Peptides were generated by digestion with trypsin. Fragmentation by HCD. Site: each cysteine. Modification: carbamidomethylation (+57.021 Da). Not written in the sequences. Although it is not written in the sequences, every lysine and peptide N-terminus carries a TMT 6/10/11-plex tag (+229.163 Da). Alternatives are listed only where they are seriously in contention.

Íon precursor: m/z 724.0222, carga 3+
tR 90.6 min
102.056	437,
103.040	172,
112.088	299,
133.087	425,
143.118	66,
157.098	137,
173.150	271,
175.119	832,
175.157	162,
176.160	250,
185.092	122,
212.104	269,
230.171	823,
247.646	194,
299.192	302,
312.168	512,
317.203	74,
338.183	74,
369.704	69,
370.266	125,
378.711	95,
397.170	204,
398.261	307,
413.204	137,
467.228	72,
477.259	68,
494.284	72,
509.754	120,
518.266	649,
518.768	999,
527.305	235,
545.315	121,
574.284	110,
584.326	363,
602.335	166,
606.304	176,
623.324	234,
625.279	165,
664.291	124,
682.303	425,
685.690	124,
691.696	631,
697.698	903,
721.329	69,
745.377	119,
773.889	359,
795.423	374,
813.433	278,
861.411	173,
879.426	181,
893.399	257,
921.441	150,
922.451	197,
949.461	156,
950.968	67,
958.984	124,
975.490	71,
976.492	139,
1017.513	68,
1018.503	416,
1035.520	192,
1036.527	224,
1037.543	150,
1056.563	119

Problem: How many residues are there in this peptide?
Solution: 17 residues in total.

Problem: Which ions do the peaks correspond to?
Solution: 175.119 y1 +R, 494.284 y3 +YR, 247.646 y3^2+, 623.324 y4 +E, 312.168 y4^2+, 1035.520 y8, 518.266 y8^2+, 397.170 b1 +S(+79.97), 625.279 b3 +VE, 682.303 b4 +G, 893.399 b7 +PGG, 477.259 y3-NH3, 606.304 y4-NH3, 721.329 y5-NH3, 921.441 y7-NH3, 1017.513 y8-H2O, 1018.503 y8-NH3, 509.754 y8-NH3^2+, 398.261 b2-H3PO4, 527.305 b3-H3PO4, 584.326 b4-H3PO4, 664.291 b4-H2O, 795.423 b7-H3PO4, 1037.543 b9-H3PO4, 157.098 internal PS-CO, 185.092 internal PS, 212.104 internal GPG, 413.204 internal PSLD, 102.056 immonium E, 112.088 immonium R-NH3, 230.171 whole tag, 1036.527 y8 iso1

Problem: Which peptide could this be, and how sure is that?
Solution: S(+79.97)VEGPGGLEPSLDEYRR (99%)

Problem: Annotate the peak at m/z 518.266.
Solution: m/z 518.266 is due to y8^2+, that is, the last 8 residues (PSLDEYRR), charge 2+.

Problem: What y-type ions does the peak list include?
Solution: y1, y3, y4 and y8.

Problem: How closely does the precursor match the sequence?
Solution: The theoretical m/z is 724.0175, which gives an error of +6.5 ppm.

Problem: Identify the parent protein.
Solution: Protein FAM171A2 (Fam171a2, A2A699), residues 445 to 461.